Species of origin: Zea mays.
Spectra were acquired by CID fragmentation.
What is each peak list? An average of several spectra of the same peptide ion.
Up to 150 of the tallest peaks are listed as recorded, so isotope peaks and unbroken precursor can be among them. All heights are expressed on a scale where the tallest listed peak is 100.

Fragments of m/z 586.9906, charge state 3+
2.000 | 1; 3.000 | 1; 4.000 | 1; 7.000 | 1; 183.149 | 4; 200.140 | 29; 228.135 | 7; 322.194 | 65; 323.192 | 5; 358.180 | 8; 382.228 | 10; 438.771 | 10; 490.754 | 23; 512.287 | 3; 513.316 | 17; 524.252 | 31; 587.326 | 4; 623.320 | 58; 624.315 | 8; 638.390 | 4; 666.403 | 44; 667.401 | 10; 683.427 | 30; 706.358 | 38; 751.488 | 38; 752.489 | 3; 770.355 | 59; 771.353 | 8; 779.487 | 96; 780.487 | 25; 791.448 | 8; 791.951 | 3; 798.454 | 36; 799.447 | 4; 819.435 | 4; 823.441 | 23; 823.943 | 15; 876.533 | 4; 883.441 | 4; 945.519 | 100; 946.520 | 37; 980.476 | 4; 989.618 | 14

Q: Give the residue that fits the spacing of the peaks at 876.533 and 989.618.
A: The gap comes to 113.085. The residue that fits is leucine or isoleucine (L/I), residue mass 113.084.

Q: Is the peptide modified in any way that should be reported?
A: Yes, it has oxidation on M10.

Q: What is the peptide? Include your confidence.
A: IPLREGLPLM(ox)VSDFR - 0.99

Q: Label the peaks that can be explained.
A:
mz,ion
183.149,a2
322.194,y2
323.192,y2 13C
358.180,PLM(ox) internal
438.771,b8^2
490.754,y8^2
524.252,y4
623.320,y5
624.315,y5 13C
666.403,b6
667.401,b6 13C
706.358,y6-64
751.488,a7
752.489,a7 13C
770.355,y6
771.353,y6 13C
779.487,b7
780.487,b7 13C
791.448,y14-64^2
791.951,y14-64^2 13C
819.435,y7-64
823.441,y14^2
823.943,y14^2 13C
876.533,b8
883.441,y7
980.476,y8
989.618,b9